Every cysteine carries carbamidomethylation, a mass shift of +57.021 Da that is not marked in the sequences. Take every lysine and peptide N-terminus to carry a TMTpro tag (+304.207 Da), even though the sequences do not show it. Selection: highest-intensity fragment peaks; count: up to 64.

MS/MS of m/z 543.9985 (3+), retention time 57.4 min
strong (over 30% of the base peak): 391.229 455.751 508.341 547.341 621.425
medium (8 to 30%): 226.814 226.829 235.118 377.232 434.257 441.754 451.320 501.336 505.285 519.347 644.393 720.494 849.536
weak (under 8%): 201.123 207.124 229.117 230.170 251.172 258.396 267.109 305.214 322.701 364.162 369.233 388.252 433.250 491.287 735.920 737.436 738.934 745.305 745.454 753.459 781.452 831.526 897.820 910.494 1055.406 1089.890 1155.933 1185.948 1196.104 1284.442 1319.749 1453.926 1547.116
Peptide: T(fo)IPHEVIGK, high, 90%
Modified residues: formylation on T1
Elemental formula: C62[13C]14H126N14[15N]4O20
Explained intensity: 76%
Species: Bdellovibrio bacteriovorus
Precursor neutral mass: 1628.974 Da
Order not fixed by the main ion series: none
Peak identities: y1 at 451.32, y2 at 508.34, y3 at 621.43, y4 at 720.49, y5 at 849.54, b1 at 434.26, b2 at 547.34, b3 at 644.39, b4 at 781.45, b4²⁺ at 391.23, b5 at 910.49, b5²⁺ at 455.75, b6²⁺ at 505.29, y5-H2O at 831.53, a2 at 519.35, a4 at 753.46, internal EV-CO at 201.12, internal PH-CO at 207.12, internal EV at 229.12, internal PH at 235.12, internal HE at 267.11, internal PHE at 364.16, intact tag at 305.21

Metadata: The digestion used trypsin. Instrument | Orbitrap Fusion Lumos.